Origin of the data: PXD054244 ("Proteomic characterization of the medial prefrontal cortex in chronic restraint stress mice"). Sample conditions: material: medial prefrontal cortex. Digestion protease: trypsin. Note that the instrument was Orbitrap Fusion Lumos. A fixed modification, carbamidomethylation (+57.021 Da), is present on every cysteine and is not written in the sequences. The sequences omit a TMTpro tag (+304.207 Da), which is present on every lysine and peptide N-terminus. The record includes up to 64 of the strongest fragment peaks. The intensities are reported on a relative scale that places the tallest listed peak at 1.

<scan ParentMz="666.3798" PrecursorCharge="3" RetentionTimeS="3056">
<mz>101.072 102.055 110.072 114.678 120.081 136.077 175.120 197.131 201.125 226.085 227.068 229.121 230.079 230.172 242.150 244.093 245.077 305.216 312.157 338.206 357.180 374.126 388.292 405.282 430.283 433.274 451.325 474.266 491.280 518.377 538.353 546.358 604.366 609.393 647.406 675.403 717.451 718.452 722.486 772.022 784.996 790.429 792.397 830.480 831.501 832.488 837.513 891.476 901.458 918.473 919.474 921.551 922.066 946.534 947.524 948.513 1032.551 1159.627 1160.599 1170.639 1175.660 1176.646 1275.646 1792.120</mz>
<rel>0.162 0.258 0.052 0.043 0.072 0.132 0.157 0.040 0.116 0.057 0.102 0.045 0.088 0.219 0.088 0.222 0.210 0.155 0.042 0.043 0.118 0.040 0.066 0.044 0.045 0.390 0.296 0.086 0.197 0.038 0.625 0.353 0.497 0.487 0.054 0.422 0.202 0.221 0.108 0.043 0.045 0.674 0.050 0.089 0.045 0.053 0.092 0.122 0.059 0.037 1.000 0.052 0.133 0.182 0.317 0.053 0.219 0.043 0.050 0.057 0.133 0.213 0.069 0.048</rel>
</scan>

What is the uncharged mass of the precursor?
1996.118 Da, where the mass equals 3 times (m/z − 1.00728).

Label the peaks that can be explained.
y_1 +K 451.325
y_2 +S 538.353
y_3 +A 609.393
y_4 +L 722.486
y_5 +D 837.513
b_1 +Q 433.274
b_2 +L 546.358
b_3 +E 675.403
b_4 +D 790.429
b_5 +E 919.474
b_6 +L 1032.551
b_7 +Q 1160.599
b_8 +D 1275.646
b_5-H2O 901.458
a_1 405.282
a_3 647.406
a_5 891.476
int DL-CO 201.125
int ED-H2O 227.068
int DL 229.121
int LQ 242.150
int QD 244.093
int ED 245.077
int LQD 357.180
immonium Q 101.072
immonium E 102.055
tag ion 305.216

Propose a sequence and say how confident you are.
QLEDELQDLASK (90%)